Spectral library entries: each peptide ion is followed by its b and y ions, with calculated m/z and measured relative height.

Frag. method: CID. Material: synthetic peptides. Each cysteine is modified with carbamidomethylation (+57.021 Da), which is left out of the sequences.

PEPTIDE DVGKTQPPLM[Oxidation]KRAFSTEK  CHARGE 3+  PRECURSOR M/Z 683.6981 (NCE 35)
710.884 -- 100.0 = y12++,
825.438 -- 80.6 = y14++,
662.358 -- 35.2 = y11++,
793.430 -- 27.7 = b14++,
917.996 -- 26.7 = y16++,
951.991 -- 19.2 = b17++,
629.325 -- 17.9 = b6+,
774.914 -- 13.4 = y13++,
606.326 -- 9.9 = b11++,
611.304 -- 8.4 = y5+,
501.267 -- 6.9 = b5+,
887.469 -- 6.1 = b16++,
838.442 -- 3.8 = y7+,
889.485 -- 3.8 = y15++,
400.219 -- 3.5 = b4+,
557.290 -- 2.7 = y9++,
464.235 -- 2.0 = y4+,
726.378 -- 1.9 = b7+,
967.530 -- 1.8 = y17++,
276.155 -- 1.5 = y2+,
542.279 -- 1.4 = b10++,
823.431 -- 1.4 = b8+,
966.537 -- 1.3 = y8+,
719.895 -- 1.2 = b13++,
377.203 -- 1.1 = y3+,
1113.572 -- 1.0 = y9+,
936.515 -- 1.0 = b9+,
1420.762 -- 1.0 = y12+,
419.725 -- 0.8 = y7++,
251.137 -- 0.8 = b5++,
215.103 -- 0.8 = b2+,
412.219 -- 0.8 = b8++,
1211.645 -- 0.8 = b11+,
363.693 -- 0.8 = b7++,
272.124 -- 0.7 = b3+,
1323.709 -- 0.7 = y11+,
315.166 -- 0.5 = b6++,
1083.550 -- 0.4 = b10+,
684.377 -- 0.3 = b12++,
1226.656 -- 0.3 = y10+,
306.155 -- 0.1 = y5++,
1649.868 -- 0.1 = y14+

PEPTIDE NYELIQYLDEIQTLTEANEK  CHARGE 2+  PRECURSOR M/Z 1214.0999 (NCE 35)
1033.516 -- 100.0 = y9+,
1390.670 -- 90.9 = y12+,
691.326 -- 83.0 = y6+,
905.457 -- 69.4 = y8+,
1394.684 -- 63.1 = b11+,
1503.754 -- 57.2 = y13+,
1146.600 -- 51.0 = y10+,
1666.817 -- 44.4 = y14+,
1281.600 -- 36.9 = b10+,
1275.643 -- 31.7 = y11+,
1794.876 -- 30.7 = y15+,
1037.530 -- 29.6 = b8+,
804.410 -- 29.3 = y7+,
924.446 -- 26.5 = b7+,
461.235 -- 25.4 = y4+,
590.278 -- 24.0 = y5+,
1736.874 -- 21.1 = b14+,
520.240 -- 20.3 = b4+,
633.324 -- 19.2 = b5+,
1522.742 -- 19.1 = b12+,
1152.557 -- 15.5 = b9+,
1623.790 -- 14.9 = b13+,
390.198 -- 13.0 = y3+,
407.156 -- 10.7 = b3+,
761.383 -- 9.9 = b6+,
1837.922 -- 9.3 = b15+,
1907.960 -- 8.8 = y16+,
1966.964 -- 7.1 = b16+,
1011.026 -- 2.2 = y17++,
897.941 -- 2.0 = y15++,
954.483 -- 1.8 = y16++,
638.325 -- 1.7 = y11++,
752.380 -- 0.8 = y13++,
833.912 -- 0.1 = y14++,
695.838 -- 0.1 = y12++

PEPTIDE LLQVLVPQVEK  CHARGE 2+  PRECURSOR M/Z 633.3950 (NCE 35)
600.335 -- 100.0 = y5+,
699.404 -- 73.4 = y6+,
666.455 -- 54.0 = b6+,
812.488 -- 51.6 = y7+,
567.386 -- 47.0 = b5+,
520.311 -- 42.7 = y9++,
911.556 -- 32.3 = y8+,
355.234 -- 21.9 = b3+,
454.302 -- 21.1 = b4+,
1039.615 -- 7.9 = y9+,
990.635 -- 5.0 = b9+,
227.175 -- 4.0 = b2+,
1119.677 -- 3.7 = b10+,
276.155 -- 2.3 = y2+,
576.853 -- 2.0 = y10++,
375.224 -- 1.8 = y3+,
891.566 -- 1.7 = b8+,
503.282 -- 1.2 = y4+,
763.508 -- 1.1 = b7+,
456.282 -- 0.6 = y8++,
1152.699 -- 0.2 = y10+,
350.205 -- 0.1 = y6++,
406.747 -- 0.1 = y7++

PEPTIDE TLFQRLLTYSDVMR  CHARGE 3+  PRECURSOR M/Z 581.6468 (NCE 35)
764.901 -- 100.0 = y12++,
871.398 -- 17.2 = y7+,
607.287 -- 13.7 = y5+,
872.535 -- 12.4 = b7+,
436.771 -- 10.9 = b7++,
770.350 -- 10.4 = y6+,
487.295 -- 9.5 = b8++,
691.366 -- 8.3 = y11++,
492.745 -- 8.2 = y8++,
520.255 -- 7.4 = y4+,
215.139 -- 6.0 = b2+,
568.827 -- 5.6 = b9++,
612.343 -- 5.4 = b10++,
759.451 -- 4.5 = b6+,
385.679 -- 4.2 = y6++,
405.228 -- 3.5 = y3+,
627.337 -- 3.2 = y10++,
380.229 -- 3.1 = b6++,
490.266 -- 3.1 = b4+,
719.390 -- 3.0 = b12++,
669.856 -- 2.6 = b11++,
973.583 -- 2.5 = b8+,
784.911 -- 2.4 = b13++,
646.367 -- 2.0 = b5+,
175.119 -- 1.7 = y1+,
984.482 -- 1.2 = y8+,
306.159 -- 1.2 = y2+,
549.287 -- 1.2 = y9++,
821.443 -- 1.1 = y13++,
304.147 -- 1.0 = y5++,
362.207 -- 0.9 = b3+,
203.118 -- 0.8 = y3++,
1136.646 -- 0.2 = b9+,
1097.566 -- 0.1 = y9+

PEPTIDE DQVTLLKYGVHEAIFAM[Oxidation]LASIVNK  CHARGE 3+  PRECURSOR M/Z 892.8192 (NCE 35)
1059.059 -- 100.0 = b19++,
1109.602 -- 98.2 = y10+,
1208.651 -- 97.3 = b22++,
560.340 -- 65.2 = y5+,
857.962 -- 60.4 = b15++,
858.461 -- 60.4 = y16++,
962.534 -- 57.9 = y9+,
966.998 -- 57.7 = b17++,
1265.672 -- 55.4 = b23++,
727.886 -- 53.5 = b13++,
1159.117 -- 51.3 = b21++,
1217.182 -- 46.5 = y22++,
1117.625 -- 41.7 = b10+,
692.367 -- 41.7 = b12++,
1060.582 -- 41.4 = y19++,
631.377 -- 38.5 = y6+,
1222.686 -- 38.5 = y11+,
784.428 -- 37.7 = b14++,
1023.540 -- 37.7 = b18++,
744.461 -- 37.0 = y7+,
1102.575 -- 32.4 = b20++,
1167.648 -- 28.9 = y21++,
1004.040 -- 26.7 = y18++,
780.416 -- 23.9 = y14++,
670.377 -- 23.5 = b6+,
1293.724 -- 22.0 = y12+,
559.316 -- 21.1 = b10++,
939.993 -- 20.5 = y17++,
360.224 -- 19.6 = y3+,
961.535 -- 18.1 = b8+,
1018.557 -- 17.5 = b9+,
798.472 -- 17.3 = b7+,
473.308 -- 14.9 = y4+,
343.161 -- 12.9 = b3+,
557.293 -- 11.1 = b5+,
627.846 -- 11.0 = b11++,
1422.766 -- 8.3 = y13+,
1254.684 -- 7.9 = b11+,
647.365 -- 7.6 = y12++,
444.209 -- 6.8 = b4+,
1454.764 -- 6.0 = b13+,
261.156 -- 5.6 = y2+,
1567.848 -- 5.0 = b14+,
446.252 -- 4.4 = y8++,
481.271 -- 4.3 = b8++,
555.305 -- 4.2 = y10++,
1383.727 -- 2.6 = b12+,
316.192 -- 2.2 = y6++,
893.480 -- 1.5 = b16++,
1932.989 -- 1.3 = b17+,
280.674 -- 0.8 = y5++,
509.782 -- 0.7 = b9++,
1785.953 -- 0.6 = b16+,
1715.915 -- 0.4 = y16+

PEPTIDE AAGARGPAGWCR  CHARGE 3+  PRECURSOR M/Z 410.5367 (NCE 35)
544.264 -- 100.0 = y10++,
579.783 -- 10.4 = y11++,
143.081 -- 8.8 = b2+,
402.185 -- 6.2 = y7++,
578.250 -- 2.5 = y4+,
355.191 -- 2.5 = b9++,
480.235 -- 2.2 = y8++,
515.754 -- 2.1 = y9++,
521.229 -- 1.8 = y3+,
326.680 -- 1.7 = b8++,
289.629 -- 1.4 = y4++,
427.241 -- 1.2 = b5+,
335.150 -- 1.1 = y2+,
652.353 -- 1.1 = b8+,
291.161 -- 0.9 = b7++,
581.315 -- 0.9 = b7+,
448.230 -- 0.8 = b10++,
528.246 -- 0.8 = b11++,
649.287 -- 0.7 = y5+,
261.118 -- 0.7 = y3++,
200.103 -- 0.6 = b3+,
484.263 -- 0.4 = b6+,
325.147 -- 0.4 = y5++,
271.140 -- 0.4 = b4+,
709.374 -- 0.3 = b9+,
175.119 -- 0.3 = y1+,
214.124 -- 0.2 = b5++,
803.362 -- 0.1 = y7+,
746.340 -- 0.1 = y6+

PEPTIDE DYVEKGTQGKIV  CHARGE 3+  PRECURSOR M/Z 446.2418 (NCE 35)
529.814 -- 100.0 = y10++,
480.280 -- 42.0 = y9++,
279.098 -- 19.6 = b2+,
378.166 -- 5.9 = b3+,
416.287 -- 5.3 = y4+,
610.320 -- 5.0 = b11++,
397.190 -- 4.3 = b7++,
544.345 -- 2.6 = y5+,
611.346 -- 2.2 = y11++,
553.777 -- 1.7 = b10++,
635.304 -- 1.4 = b5+,
461.219 -- 1.3 = b8++,
507.209 -- 1.1 = b4+,
272.676 -- 1.0 = y5++,
351.711 -- 0.8 = y7++,
793.373 -- 0.8 = b7+,
359.265 -- 0.6 = y3+,
231.170 -- 0.5 = y2+,
645.393 -- 0.5 = y6+,
323.200 -- 0.5 = y6++,
318.155 -- 0.3 = b5++,
346.666 -- 0.3 = b6++,
702.414 -- 0.3 = y7+,
692.325 -- 0.2 = b6+,
180.136 -- 0.1 = y3++,
830.509 -- 0.1 = y8+,
921.431 -- 0.1 = b8+,
978.453 -- 0.1 = b9+,
959.552 -- 0.1 = y9+

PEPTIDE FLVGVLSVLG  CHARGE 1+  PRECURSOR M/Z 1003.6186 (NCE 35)
928.587 -- 100.0 = b9+,
815.503 -- 49.2 = b8+,
716.434 -- 9.9 = b7+,
629.402 -- 9.7 = b6+,
516.318 -- 3.8 = b5+,
743.466 -- 2.5 = y8+,
488.308 -- 2.2 = y5+,
644.398 -- 1.8 = y7+,
417.250 -- 1.1 = b4+,
856.550 -- 0.8 = y9+,
360.228 -- 0.5 = b3+,
375.224 -- 0.3 = y4+,
587.376 -- 0.1 = y6+

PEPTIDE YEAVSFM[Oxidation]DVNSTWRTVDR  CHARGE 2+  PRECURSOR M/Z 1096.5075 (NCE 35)
1233.633 -- 100.0 = y10+,
950.455 -- 92.5 = y16++,
617.320 -- 68.0 = y10++,
959.382 -- 39.2 = b8+,
865.402 -- 28.1 = y14++,
1020.522 -- 19.8 = y8+,
490.262 -- 13.1 = y4+,
364.150 -- 12.5 = b3+,
1014.976 -- 10.8 = y17++,
674.834 -- 10.3 = y11++,
463.219 -- 9.3 = b4+,
697.319 -- 8.5 = b6+,
1348.660 -- 8.3 = y11+,
1058.450 -- 8.3 = b9+,
1702.753 -- 8.3 = b14+,
914.936 -- 8.0 = y15++,
821.886 -- 7.0 = y13++,
1134.565 -- 6.0 = y9+,
550.251 -- 5.3 = b5+,
844.355 -- 4.9 = b7+,
1729.796 -- 3.7 = y14+,
389.214 -- 3.6 = y3+,
851.880 -- 3.6 = b14++,
1546.652 -- 2.9 = b13+,
1172.493 -- 2.9 = b10+,
902.404 -- 2.7 = b15++,
1360.573 -- 2.3 = b12+,
1902.869 -- 2.2 = b16+,
1899.902 -- 2.0 = y16+,
1259.525 -- 1.9 = b11+,
1803.801 -- 1.0 = b15+,
1642.764 -- 0.4 = y13+

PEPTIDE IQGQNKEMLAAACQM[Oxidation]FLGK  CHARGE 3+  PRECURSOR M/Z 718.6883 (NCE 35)
899.411 -- 100.0 = y7+,
628.327 -- 89.8 = b12++,
592.808 -- 84.0 = b11++,
970.448 -- 70.4 = y8+,
845.889 -- 60.5 = b15++,
557.290 -- 49.3 = b10++,
956.958 -- 48.5 = y17++,
928.447 -- 42.9 = y16++,
464.287 -- 40.1 = y4+,
611.322 -- 39.3 = y5+,
521.246 -- 34.3 = y9++,
521.771 -- 34.3 = b9++,
739.381 -- 33.2 = y6+,
1041.486 -- 32.5 = y9+,
1042.535 -- 32.3 = b9+,
708.342 -- 32.0 = b13++,
485.728 -- 28.3 = y8++,
772.371 -- 25.4 = b14++,
450.209 -- 24.2 = y7++,
1113.572 -- 23.2 = b10+,
669.368 -- 21.6 = b6+,
541.273 -- 19.6 = b5+,
317.218 -- 19.1 = y3+,
556.765 -- 18.4 = y10++,
613.307 -- 16.1 = y11++,
929.451 -- 15.9 = b8+,
465.229 -- 15.6 = b8++,
1112.523 -- 14.5 = y10+,
204.134 -- 14.1 = y2+,
1184.609 -- 13.5 = b11+,
864.418 -- 10.6 = y15++,
1255.646 -- 9.2 = b12+,
427.230 -- 8.1 = b4+,
798.410 -- 6.5 = b7+,
299.171 -- 5.4 = b3+,
678.827 -- 5.2 = y12++,
807.396 -- 5.0 = y14++,
743.349 -- 4.1 = y13++,
242.150 -- 2.4 = b2+,
306.165 -- 2.4 = y5++,
370.194 -- 1.4 = y6++,
335.188 -- 1.1 = b6++,
1415.677 -- 1.1 = b13+,
1225.607 -- 1.0 = y11+,
232.647 -- 0.5 = y4++,
1543.736 -- 0.2 = b14+